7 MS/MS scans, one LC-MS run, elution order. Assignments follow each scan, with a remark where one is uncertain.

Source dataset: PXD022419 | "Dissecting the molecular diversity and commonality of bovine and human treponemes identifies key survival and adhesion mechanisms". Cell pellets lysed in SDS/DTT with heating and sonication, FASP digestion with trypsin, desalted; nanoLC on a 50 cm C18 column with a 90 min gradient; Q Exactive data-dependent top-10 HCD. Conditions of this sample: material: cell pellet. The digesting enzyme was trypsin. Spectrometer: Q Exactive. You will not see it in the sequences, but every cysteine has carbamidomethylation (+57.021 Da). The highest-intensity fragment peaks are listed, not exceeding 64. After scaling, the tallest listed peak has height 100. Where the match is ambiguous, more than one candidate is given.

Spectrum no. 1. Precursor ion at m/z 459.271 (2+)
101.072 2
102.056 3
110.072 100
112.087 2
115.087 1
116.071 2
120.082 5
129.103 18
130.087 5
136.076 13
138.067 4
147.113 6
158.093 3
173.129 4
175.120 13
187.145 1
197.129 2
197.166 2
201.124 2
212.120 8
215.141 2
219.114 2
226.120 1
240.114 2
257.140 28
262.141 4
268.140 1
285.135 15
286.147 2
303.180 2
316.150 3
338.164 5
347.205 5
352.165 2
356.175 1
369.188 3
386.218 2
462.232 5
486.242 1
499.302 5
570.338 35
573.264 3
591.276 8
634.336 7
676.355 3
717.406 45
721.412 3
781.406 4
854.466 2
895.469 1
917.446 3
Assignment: KLTVDVDK - 60%; alternatively anything else - 40%
Fragment matches:
ion	m/z
y1-H2O	129.103
y1	147.113
y1-NH3	130.087
y2	262.141
y6	676.355
b7²⁺	386.218

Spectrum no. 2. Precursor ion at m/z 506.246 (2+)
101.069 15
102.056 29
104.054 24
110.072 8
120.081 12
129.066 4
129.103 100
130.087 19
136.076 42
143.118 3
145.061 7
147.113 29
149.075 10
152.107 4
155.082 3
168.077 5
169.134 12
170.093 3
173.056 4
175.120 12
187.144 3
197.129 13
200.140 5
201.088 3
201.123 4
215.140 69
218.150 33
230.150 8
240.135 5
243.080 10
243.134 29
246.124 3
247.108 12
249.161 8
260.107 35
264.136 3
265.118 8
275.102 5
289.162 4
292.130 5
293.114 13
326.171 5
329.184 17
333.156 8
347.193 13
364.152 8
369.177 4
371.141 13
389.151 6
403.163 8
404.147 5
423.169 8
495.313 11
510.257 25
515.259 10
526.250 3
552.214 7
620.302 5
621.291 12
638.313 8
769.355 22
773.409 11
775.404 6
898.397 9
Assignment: LEMQYEAK - 99%
Calculated mass: 1010.4743 Da
Backbone bonds with an ion: 7 of 7
Fragment matches:
ion	m/z
y1-H2O	129.103
a2	215.140
immonium Y	136.076
int MQ	260.107
y2	218.150
immonium E	102.056
b2	243.134
y1	147.113
y4	510.257
immonium M	104.054
y6	769.355
y1-NH3	130.087
y3-H2O	329.184
int YE	293.114
int EMQ-H2O	371.141
y3	347.193
y5-NH3	621.291
y7	898.397
int YE-CO	265.118
int YEA	364.152
int MQY	423.169
y5	638.313
int EMQY	552.214
int EMQ	389.151
int QY	292.130
y5-H2O	620.302
y2-H2O	200.140
int YE-H2O	275.102
y2-NH3	201.123
int EA	201.088
int QY-CO	264.136

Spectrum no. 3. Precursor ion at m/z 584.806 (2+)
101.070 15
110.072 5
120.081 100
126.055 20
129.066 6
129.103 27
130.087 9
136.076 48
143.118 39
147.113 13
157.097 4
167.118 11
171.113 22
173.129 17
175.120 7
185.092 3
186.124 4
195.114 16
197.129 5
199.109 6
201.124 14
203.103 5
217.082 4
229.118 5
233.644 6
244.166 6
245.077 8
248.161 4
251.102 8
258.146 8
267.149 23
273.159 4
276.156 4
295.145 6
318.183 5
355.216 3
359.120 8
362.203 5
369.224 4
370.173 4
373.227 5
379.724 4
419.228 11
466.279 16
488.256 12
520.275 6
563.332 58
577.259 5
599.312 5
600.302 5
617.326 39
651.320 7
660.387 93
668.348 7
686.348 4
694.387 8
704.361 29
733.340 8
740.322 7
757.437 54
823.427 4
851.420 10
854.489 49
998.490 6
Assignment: AVFFSPTGNTK - 99%
Calculated mass: 1167.5924 Da
Backbone bonds with an ion: 9 of 10
Fragment matches:
ion	m/z
immonium F	120.081
a2	143.118
y6	617.326
y7	704.361
y1-H2O	129.103
b2	171.113
y1	147.113
y4	419.228
y8	851.420
y1-NH3	130.087
y9	998.490
y5	520.275
b3	318.183
y6-NH3	600.302
y6-H2O	599.312
y3	362.203
y2	248.161
int PTGN	370.173
y7-H2O	686.348
Apparently also in the isolation window: KMLDYQQLDENVEK [z=3] - y2 276.156, b3 373.227, b4 488.256, b5 651.320, y6 733.340

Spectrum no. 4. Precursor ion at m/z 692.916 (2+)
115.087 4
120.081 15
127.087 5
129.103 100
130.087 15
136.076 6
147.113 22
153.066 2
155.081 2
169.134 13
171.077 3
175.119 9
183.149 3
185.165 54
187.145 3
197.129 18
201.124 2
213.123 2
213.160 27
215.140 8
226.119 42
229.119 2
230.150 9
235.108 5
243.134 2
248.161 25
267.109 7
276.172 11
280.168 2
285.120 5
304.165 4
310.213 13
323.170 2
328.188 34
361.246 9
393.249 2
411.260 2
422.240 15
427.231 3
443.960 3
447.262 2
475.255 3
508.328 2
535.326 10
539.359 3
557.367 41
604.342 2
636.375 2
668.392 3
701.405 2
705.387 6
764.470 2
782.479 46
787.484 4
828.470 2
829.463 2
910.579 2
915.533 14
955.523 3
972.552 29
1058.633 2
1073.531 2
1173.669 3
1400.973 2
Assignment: VLDFKPQPVITK - 99%
Calculated mass: 1383.8126 Da
Backbone bonds with an ion: 8 of 11
Fragment matches:
ion	m/z
y1-H2O	129.103
a2	185.165
y7	782.479
int PQ	226.119
y5	557.367
b3	328.188
b2	213.160
y2	248.161
y1	147.113
int PV	197.129
int PQPV	422.240
y1-NH3	130.087
immonium F	120.081
int PVI	310.213
int PV-CO	169.134
int FK	276.172
int PQPVI	535.326
y3	361.246
y2-H2O	230.150
int IT	215.140
y5-H2O	539.359
b4	475.255
int IT-CO	187.145
int PVIT	411.260
b7	828.470
int PQP	323.170
int LD	229.119
int PQPVIT	636.375
int LD-CO	201.124
a4	447.262
y8	910.579
y7-H2O	764.470

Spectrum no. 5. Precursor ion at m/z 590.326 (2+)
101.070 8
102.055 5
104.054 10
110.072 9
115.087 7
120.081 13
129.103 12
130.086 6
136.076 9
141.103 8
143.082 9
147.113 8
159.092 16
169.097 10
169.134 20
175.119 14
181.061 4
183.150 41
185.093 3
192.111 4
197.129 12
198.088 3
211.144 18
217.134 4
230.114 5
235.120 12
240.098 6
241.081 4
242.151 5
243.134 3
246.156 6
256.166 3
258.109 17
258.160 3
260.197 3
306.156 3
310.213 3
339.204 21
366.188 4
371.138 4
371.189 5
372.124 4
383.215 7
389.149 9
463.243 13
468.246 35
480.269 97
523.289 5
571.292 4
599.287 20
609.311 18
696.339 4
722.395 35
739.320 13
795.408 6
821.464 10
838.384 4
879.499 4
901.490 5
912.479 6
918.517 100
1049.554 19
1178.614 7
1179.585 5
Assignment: APVSYAPFSLK - 90%
Calculated mass: 1178.6336 Da
Backbone bonds with an ion: 4 of 10
Fragment matches:
ion	m/z
immonium F	120.081
y1-H2O	129.103
b2	169.097
immonium Y	136.076
a2	141.103
y1	147.113
y1-NH3	130.086
y8	912.479
b6-H2O	571.292
y2	260.197
Apparently also in the isolation window: AAIPIQEMPVLEPHAR [z=3] - b2 143.082, y1 175.119, y2 246.156, b3 256.166, y3 383.215, y4 480.269, y5 609.311, y6 722.395, y7 821.464, y8 918.517, y9 1049.554

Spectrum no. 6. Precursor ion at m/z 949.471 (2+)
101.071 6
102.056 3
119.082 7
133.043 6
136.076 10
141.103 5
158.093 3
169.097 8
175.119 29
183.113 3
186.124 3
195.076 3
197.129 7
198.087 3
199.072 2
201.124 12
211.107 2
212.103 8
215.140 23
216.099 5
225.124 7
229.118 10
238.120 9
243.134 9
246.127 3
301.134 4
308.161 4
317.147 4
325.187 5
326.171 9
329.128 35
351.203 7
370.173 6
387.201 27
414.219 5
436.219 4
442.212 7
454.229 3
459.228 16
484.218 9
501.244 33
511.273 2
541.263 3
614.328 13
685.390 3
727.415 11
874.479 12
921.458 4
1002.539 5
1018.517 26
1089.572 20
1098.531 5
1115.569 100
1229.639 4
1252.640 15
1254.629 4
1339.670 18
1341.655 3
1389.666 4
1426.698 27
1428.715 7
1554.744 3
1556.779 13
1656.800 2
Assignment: ELTQSSYSQFLINPDR - 99%
Calculated mass: 1896.9218 Da
Backbone bonds with an ion: 13 of 15
Fragment matches:
ion	m/z
y4	501.244
y1	175.119
y3	387.201
y12	1426.698
a2	215.140
y9	1089.572
y11	1339.670
y10	1252.640
y5	614.328
y7	874.479
y6	727.415
immonium Y	136.076
b2	243.134
y4-NH3	484.218
b3-H2O	326.171
int NP	212.103
b2-H2O	225.124
y3-NH3	370.173
immonium Q	101.071
int QS	216.099
int INP	325.187
y8	1002.539
int TQS	317.147
y13	1554.744
a1	102.056
b5-H2O	541.263
b4-H2O	454.229
int QS-H2O	198.087
y1-NH3	158.093

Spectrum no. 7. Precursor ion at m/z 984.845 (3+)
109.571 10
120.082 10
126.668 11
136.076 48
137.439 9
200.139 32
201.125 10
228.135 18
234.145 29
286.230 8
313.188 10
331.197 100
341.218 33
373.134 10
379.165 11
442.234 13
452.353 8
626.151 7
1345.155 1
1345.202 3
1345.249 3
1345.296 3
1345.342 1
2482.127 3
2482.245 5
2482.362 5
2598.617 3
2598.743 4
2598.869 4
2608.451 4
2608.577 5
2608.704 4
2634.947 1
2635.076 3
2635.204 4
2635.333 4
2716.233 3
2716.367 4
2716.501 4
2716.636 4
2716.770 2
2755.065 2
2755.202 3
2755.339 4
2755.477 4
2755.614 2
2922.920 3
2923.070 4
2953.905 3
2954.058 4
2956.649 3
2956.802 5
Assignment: NLISQYLLLYSGSLDDLVDEQLEPSK - 60%; alternatively anything else - 40%
Fragment matches:
ion	m/z
y3	331.197
immonium Y	136.076
b3	341.218
a2	200.139
y2	234.145
b2	228.135
y4-H2O	442.234
int IS	201.125
y3-H2O	313.188
int DEQ	373.134